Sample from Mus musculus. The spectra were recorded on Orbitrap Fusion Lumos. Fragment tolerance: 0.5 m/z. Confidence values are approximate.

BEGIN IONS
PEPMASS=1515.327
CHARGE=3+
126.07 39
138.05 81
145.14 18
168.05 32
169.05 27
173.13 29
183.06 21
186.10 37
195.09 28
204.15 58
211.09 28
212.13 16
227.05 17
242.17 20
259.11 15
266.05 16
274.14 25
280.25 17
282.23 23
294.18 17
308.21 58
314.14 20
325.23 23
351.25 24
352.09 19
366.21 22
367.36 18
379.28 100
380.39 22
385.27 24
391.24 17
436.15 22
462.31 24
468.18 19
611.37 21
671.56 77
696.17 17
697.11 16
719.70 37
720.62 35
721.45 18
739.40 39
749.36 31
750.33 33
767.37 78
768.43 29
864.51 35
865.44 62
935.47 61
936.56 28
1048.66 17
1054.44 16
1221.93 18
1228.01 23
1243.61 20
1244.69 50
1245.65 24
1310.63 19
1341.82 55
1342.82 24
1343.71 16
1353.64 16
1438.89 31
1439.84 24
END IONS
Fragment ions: nothing assigned
Rank 1: no confident match
Precursor neutral mass: 4542.959 Da